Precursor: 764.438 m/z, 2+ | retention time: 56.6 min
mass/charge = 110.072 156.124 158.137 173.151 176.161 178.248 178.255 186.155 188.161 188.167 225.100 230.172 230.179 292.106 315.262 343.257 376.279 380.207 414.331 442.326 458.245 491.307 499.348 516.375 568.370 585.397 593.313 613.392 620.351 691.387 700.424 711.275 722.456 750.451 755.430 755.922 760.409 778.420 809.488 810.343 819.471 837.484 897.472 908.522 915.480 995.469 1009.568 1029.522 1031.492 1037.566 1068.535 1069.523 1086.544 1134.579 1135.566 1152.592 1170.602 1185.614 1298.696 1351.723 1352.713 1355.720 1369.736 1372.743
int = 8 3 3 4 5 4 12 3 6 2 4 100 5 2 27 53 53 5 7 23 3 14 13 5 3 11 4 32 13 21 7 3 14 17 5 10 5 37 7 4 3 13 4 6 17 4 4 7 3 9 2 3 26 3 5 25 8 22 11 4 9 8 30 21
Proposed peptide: (tmt)-LVGNHSAEDK(tmt)
Match probability: 0.99
Alternative assignments: none found
Mods: a TMT 6/10/11-plex tag on the N-terminus and a TMT 6/10/11-plex tag on K10; Elemental formula: C60[13C]8H112N16[15N]2O21; Calculated mass: 1526.8459 Da; Explained intensity: 78%; From protein: DEAD/DEAH box helicase domain protein (Dhaf_0631, B8FV51); Residues the ladder does not order: none
Marked peaks: 110.07: Imm-H, 225.10: internal-HS, 230.17: cleaved tag, 315.26: a1, 343.26: b1, 376.28: y1, 414.33: a2, 442.33: b2, 458.25: y6++, 491.31: y2, 499.35: b3, 585.40: a4, 593.31: y9++, 613.39: b4, 620.35: y3, 691.39: y4, 722.46: a5, 750.45: b5, 755.43: prec-H2O++, 755.92: prec-NH3++, 760.41: y5-H2O, 778.42: y5, 809.49: a6, 819.47: b6-H2O, 837.48: b6, 897.47: y6-H2O, 908.52: b7, 915.48: y6, 1009.57: a8, 1029.52: y7, 1037.57: b8, 1068.54: y8-H2O, 1069.52: y8-NH3, 1086.54: y8, 1134.58: b9-H2O, 1135.57: b9-NH3, 1152.59: b9, 1185.61: y9

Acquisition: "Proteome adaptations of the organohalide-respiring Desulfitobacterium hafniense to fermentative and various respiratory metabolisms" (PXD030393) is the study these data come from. The sample material stems from Desulfitobacterium hafniense DCB-2. Enzyme used for proteolysis: trypsin. Setup: Orbitrap Fusion Lumos, HCD.